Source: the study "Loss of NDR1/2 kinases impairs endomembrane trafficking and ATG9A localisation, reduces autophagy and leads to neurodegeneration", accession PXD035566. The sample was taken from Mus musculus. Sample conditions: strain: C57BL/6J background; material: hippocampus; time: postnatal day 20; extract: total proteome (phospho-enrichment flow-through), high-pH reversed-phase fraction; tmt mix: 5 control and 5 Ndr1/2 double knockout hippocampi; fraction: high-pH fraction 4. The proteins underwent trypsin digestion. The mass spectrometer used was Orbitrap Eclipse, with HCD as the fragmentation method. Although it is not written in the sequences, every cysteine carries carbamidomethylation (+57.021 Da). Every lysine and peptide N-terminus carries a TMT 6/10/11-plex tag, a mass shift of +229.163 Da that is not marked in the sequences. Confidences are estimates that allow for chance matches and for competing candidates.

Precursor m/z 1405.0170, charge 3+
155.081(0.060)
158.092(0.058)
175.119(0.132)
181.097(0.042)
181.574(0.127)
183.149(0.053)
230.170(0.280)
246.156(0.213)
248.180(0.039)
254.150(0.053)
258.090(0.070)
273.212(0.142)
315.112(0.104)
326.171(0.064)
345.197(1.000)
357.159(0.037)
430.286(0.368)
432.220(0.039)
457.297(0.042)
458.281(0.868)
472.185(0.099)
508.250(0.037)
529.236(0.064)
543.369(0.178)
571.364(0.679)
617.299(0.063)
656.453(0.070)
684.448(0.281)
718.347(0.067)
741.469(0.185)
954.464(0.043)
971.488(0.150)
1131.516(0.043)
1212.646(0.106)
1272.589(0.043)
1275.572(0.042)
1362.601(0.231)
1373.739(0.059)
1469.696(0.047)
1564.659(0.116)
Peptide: DLLLGPCVDLPM[Oxidation]TSREPALPLDSDSGSCPGVTANGEAR (high, 90%)
From protein: Rho guanine nucleotide exchange factor 2 (Arhgef2, Q60875); Species: Mus musculus; Neutral mass: 4212.029 Da; Order taken from the database: P6-D9, L10-D22, S23-D24, G26-S27, P29-V31, A33-N34, G35-E36
Ion assignments: 175.119 (y1 +R), 246.156 (y2 +A), 432.220 (y4 +GE), 617.299 (y6 +AN), 718.347 (y7 +T), 971.488 (y10 +PGV), 1131.516 (y11 +C), 1275.572 (y13 +GS), 1362.601 (y14 +S), 1564.659 (y16 +SD), 345.197 (b1 +D), 458.281 (b2 +L), 571.364 (b3 +L), 684.448 (b4 +L), 741.469 (b5 +G), 1212.646 (b9), 158.092 (y1-NH3), 529.236 (y5-NH3), 954.464 (y10-NH3), 430.286 (a2), 543.369 (a3), 656.453 (a4), 155.081 (internal-GP), 254.150 (internal-PGV), 258.090 (internal-PC), 315.112 (internal-GPC), 326.171 (internal-DLP), 357.159 (internal-PCV), 472.185 (internal-PCVD), 230.170 (whole tag)